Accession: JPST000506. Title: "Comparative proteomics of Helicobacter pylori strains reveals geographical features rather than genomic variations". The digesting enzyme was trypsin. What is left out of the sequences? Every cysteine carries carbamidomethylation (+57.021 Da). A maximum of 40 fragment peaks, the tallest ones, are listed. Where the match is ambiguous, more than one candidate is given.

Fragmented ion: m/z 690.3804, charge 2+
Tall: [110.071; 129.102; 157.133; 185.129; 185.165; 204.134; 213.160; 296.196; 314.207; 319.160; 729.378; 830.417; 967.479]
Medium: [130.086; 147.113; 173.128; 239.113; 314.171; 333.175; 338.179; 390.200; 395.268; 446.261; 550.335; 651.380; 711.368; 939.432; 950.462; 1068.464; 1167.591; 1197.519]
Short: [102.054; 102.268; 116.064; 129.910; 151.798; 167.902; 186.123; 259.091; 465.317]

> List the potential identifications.
LVTVHTPIEAN[+0.9840]GK, confident, 99%

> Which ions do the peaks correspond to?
{"729.378": "y7", "204.134": "y2", "319.160": "y3", "185.165": "a2", "129.102": "y1-H2O", "830.417": "y8", "110.071": "immonium H", "213.160": "b2", "296.196": "b3-H2O", "967.479": "y9", "314.207": "b3", "239.113": "HT internal", "390.200": "y4", "147.113": "y1", "338.179": "TVH internal", "651.380": "b6", "1167.591": "y11", "711.368": "y7-H2O", "314.171": "IEA internal", "395.268": "b4-H2O", "550.335": "b5", "130.086": "y1-NH3", "950.462": "y9-NH3", "102.054": "immonium E", "186.123": "y2-H2O"}

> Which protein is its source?
Urease subunit alpha (ureA, P14916, Helicobacter pylori), residues 93 to 105.

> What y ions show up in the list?
y1, y2, y3, y4, y7, y8, y9 and y11.